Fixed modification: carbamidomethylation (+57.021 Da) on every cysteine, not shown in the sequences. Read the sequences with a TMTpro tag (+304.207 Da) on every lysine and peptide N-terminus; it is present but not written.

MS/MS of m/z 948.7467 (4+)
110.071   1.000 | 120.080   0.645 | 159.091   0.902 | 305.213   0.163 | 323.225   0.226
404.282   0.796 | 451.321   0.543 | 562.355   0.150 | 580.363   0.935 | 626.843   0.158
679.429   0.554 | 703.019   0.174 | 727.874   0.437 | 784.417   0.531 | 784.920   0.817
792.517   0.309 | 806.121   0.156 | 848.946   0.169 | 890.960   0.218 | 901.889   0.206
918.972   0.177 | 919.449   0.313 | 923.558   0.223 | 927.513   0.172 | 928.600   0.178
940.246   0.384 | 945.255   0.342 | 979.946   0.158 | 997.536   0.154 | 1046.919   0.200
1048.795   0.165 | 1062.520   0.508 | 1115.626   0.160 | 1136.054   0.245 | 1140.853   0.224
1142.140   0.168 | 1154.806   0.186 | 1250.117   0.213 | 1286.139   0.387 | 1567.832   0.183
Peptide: VPVSEGLEHSDLPDGTGEFLDAWLMLVEK
Probability: 99%
Mods: only the fixed ones
Molecular formula: C159[13C]14H269N35[15N]4O53S
Precursor error: -1.3 ppm
Share of listed intensity explained: 70%
Source protein: E3 ubiquitin-protein ligase HUWE1 (HUWE1, Q7Z6Z7)
Species: Homo sapiens
Order not shown by the fragments: P2-E8, S10-D11, P13-G15, T16-E18, L20-D21, A22-L24
Interpreted peaks: y1 451.321 | y2 580.363 | y3 679.429 | y4 792.517 | y5 923.558 | b1 404.282 | b8 1115.626 | b9++ 626.843 | b11++ 727.874 | b12 1567.832 | b12++ 784.417 | b15++ 918.972 | b18++ 1062.520 | b19++ 1136.054 | b21++ 1250.117 | y2-H2O 562.355 | imm H 110.071 | imm F 120.080 | imm W 159.091 | cleaved tag 305.213 | b12++ isotope 784.920

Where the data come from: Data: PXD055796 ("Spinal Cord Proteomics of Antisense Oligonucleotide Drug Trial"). The sample was prepared from Homo sapiens. Sample conditions: run type: fraction series; material: spinal cord tissue; extract: high-pH reversed-phase peptide fraction; fraction: 86. The proteins were cleaved with trypsin. Recorded with HCD fragmentation (instrument: Orbitrap Astral).